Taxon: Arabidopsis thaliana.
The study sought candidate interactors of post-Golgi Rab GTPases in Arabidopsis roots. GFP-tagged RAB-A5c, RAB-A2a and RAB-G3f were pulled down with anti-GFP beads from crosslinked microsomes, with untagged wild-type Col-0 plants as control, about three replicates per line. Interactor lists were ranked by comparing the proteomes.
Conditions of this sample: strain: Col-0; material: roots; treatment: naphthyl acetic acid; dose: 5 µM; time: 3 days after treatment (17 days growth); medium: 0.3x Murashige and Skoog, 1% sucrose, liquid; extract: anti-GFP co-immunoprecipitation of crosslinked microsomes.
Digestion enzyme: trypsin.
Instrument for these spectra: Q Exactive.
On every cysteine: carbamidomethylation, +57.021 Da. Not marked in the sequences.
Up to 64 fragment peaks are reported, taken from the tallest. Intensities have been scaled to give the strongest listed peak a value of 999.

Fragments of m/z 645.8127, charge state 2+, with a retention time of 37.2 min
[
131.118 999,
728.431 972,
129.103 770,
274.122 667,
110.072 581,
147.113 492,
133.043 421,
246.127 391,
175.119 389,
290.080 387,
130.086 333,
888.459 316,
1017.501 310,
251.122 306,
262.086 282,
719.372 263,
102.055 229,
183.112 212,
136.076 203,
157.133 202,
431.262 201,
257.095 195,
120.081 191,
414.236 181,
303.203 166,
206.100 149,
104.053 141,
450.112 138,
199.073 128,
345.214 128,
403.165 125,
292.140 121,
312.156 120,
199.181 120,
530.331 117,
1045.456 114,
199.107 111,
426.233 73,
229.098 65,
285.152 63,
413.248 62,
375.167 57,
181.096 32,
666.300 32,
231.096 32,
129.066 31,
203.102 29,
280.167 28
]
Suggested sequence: LCECPTVQGVK 0.99
Modifications: only the fixed ones
Calculated mass: 1289.6108 Da
Precursor error: +0.0 ppm
Precursor neutral mass: 1289.611 Da
Order not fixed by the main ion series: L1-C2, P5-T6, G9-V10
Peak labels: 147.113 = y1, 303.203 = y3, 431.262 = y4, 530.331 = y5, 728.431 = y7, 888.459 = y8, 1017.501 = y9, 274.122 = b2, 403.165 = b3, 129.103 = y1-H2O, 130.086 = y1-NH3, 413.248 = y4-H2O, 414.236 = y4-NH3, 246.127 = a2, 375.167 = a3, 426.233 = internal PTVQ, 450.112 = internal CEC, 102.055 = imm E, 133.043 = imm C(cam)